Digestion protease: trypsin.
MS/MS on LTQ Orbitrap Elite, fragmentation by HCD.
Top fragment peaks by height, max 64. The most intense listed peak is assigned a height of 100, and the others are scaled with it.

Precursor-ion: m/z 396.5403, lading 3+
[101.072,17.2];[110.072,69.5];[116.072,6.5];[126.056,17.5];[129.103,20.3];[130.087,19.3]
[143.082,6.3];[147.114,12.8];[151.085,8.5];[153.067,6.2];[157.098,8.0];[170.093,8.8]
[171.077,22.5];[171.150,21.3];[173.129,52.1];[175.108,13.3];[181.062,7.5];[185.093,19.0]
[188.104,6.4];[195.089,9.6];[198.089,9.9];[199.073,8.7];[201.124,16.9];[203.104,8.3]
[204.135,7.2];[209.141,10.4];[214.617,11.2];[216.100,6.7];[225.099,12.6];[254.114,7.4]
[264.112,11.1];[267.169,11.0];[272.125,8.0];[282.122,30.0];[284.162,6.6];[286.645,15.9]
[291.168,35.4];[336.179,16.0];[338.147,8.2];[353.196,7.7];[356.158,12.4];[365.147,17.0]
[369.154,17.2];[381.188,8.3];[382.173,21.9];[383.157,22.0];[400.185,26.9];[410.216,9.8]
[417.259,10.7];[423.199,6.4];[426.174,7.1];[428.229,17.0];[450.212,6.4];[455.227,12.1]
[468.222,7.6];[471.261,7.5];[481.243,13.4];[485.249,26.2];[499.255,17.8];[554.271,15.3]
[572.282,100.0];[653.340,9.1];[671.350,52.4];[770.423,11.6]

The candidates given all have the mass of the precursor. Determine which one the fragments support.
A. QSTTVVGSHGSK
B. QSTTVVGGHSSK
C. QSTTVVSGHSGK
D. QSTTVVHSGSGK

C = QSTTVVSGHSGK. Matched ions (b and y): 10 for A, 7 for B, 12 for C and 9 for D.

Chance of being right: 99%
Identified fragments:
| m/z | ion |
|---|---|
| 147.114 | y1 |
| 204.135 | y2 |
| 291.168 | y3 |
| 428.229 | y4 |
| 214.617 | y4++ |
| 485.249 | y5 |
| 572.282 | y6 |
| 286.645 | y6++ |
| 671.350 | y7 |
| 336.179 | y7++ |
| 770.423 | y8 |
| 216.100 | b2 |
| 129.103 | y1-H2O |
| 130.087 | y1-NH3 |
| 410.216 | y4-H2O |
| 468.222 | y5-NH3 |
| 554.271 | y6-H2O |
| 653.340 | y7-H2O |
| 198.089 | b2-H2O |
| 199.073 | b2-NH3 |
| 400.185 | b4-H2O |
| 499.255 | b5-H2O |
| 101.072 | a1 |
| 188.104 | a2 |
| 173.129 | internal-TV-CO |
| 175.108 | internal-TT-CO |
| 185.093 | internal-TT-H2O |
| 195.089 | internal-GH |
| 201.124 | internal-TV |
| 203.104 | internal-TT |
| 225.099 | internal-HS |
| 264.112 | internal-SGH-H2O |
| 282.122 | internal-SGH |
| 369.154 | internal-SGHS |
| 381.188 | internal-VSGH |
| 110.072 | H immonium |